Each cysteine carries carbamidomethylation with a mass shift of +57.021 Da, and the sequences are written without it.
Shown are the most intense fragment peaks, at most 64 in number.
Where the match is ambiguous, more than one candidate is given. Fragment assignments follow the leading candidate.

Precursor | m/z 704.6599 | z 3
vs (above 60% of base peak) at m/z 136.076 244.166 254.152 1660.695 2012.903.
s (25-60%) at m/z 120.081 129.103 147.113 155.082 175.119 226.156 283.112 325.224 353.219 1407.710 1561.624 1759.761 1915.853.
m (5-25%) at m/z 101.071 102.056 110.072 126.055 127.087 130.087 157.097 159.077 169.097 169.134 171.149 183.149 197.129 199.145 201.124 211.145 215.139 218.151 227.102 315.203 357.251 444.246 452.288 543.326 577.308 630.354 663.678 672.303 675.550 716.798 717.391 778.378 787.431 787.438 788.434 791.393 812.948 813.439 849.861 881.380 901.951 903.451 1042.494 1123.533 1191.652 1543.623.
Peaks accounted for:
immonium E 102.056
immonium H 110.072
immonium F 120.081
int. PG-CO 127.087
y1-H2O 129.103
y1-NH3 130.087
y1 147.113
int. PG 155.082
int. GV 157.097
int. AP 169.097
a2 169.134
int. VV-CO 171.149
b2 197.129
int. VV 199.145
a3 226.156
y2 244.166
b3 254.152
y3 315.203
a4 325.224
b4 353.219
b5 452.288
y12 2+ 716.798
y7 791.393
y9 1042.494
y13-H2O 1543.623
y13 1561.624
y14 1660.695
y15 1759.761
y17 1915.853
y18 2012.903
Proposed peptides:
* VPGVVVECDDNHEEFAAPK	0.99
Chemical formula: C91H138N24O32S
Monoisotopic mass: 2110.9630 Da
Precursor error: -2.4 ppm
Intensity explained: 64%
From protein: GP-PDE domain-containing protein (Tb08.11J15.720, Q57YK9)
Location: 286-304
Organism: Trypanosoma brucei
Observed mass: 2110.958 Da
Order taken from the database: C8-D10, N11-H12, E13-A16

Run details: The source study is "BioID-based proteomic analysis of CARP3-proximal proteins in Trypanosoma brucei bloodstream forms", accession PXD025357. The sample was taken from Trypanosoma brucei. Recorded for this sample: material: cells; time: bloodstream form. Enzyme: trypsin. Data were collected on Q Exactive. These are deconvoluted peaks, so an ion of higher charge, the precursor included, can appear at its 1+ m/z.